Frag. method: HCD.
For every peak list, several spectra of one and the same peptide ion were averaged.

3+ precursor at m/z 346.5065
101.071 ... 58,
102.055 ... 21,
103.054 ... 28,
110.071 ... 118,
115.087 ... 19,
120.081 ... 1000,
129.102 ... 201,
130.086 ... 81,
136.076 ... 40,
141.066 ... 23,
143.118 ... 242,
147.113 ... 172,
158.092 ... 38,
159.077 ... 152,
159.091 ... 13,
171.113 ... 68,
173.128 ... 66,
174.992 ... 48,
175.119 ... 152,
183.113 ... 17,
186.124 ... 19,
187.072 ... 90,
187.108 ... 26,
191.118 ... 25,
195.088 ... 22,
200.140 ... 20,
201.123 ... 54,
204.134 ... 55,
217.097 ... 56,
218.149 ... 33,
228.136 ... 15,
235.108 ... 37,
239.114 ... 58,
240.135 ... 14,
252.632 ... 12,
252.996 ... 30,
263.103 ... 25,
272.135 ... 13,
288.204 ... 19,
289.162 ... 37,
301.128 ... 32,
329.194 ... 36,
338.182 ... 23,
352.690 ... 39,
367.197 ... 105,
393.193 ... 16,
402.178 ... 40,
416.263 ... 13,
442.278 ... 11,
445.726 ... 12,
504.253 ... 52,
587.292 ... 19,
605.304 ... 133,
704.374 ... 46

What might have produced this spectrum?
FDAVTHYGK (99%)

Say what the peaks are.
F immonium at 120.08 | int(AV-CO) at 143.12 | y_1-H2O at 129.10 | y_1 at 147.11 | int(DA-CO) at 159.08 | y_5 at 605.30 | H immonium at 110.07 | y_3 at 367.20 | int(DA) at 187.07 | y_1-NH3 at 130.09 | int(AV) at 171.11 | int(VT-CO) at 173.13 | int(TH) at 239.11 | y_2 at 204.13 | int(VT) at 201.12 | y_4 at 504.25 | y_6 at 704.37 | Y immonium at 136.08 | int(THY) at 402.18 | y_6++ at 352.69 | a_2 at 235.11 | int(HY) at 301.13 | y_2-NH3 at 187.11 | b_2 at 263.10 | int(VTH) at 338.18 | y_2-H2O at 186.12 | y_5-H2O at 587.29 | int(VT-H2O) at 183.11 | y_8++ at 445.73 | y_4++ at 252.63